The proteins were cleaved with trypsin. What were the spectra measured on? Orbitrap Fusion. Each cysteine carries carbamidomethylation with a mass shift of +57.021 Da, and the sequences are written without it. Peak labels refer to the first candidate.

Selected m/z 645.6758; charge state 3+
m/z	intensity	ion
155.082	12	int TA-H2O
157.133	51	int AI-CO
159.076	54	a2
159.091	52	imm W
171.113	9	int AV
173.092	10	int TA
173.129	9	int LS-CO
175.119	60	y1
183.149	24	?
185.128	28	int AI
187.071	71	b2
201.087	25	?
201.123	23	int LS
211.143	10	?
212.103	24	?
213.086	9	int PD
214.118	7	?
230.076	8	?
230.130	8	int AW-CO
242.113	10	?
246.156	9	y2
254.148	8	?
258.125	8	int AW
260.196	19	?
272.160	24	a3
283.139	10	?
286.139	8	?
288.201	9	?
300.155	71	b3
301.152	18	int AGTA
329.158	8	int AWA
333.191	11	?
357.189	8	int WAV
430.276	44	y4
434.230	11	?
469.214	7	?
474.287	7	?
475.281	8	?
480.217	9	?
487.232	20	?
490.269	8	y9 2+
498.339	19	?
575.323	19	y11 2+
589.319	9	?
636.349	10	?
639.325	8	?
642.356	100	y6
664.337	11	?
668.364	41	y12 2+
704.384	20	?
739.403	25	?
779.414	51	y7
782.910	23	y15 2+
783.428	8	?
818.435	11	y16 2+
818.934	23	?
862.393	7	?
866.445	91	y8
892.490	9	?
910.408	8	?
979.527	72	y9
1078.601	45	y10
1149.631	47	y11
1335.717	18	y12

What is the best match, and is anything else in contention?
DAIAGTAWAVLSHPDALAR, near certain, 99%

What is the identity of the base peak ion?
The peak at m/z 642.356 is the ion y6, which here means the last 6 residues (PDALAR), charge 1+.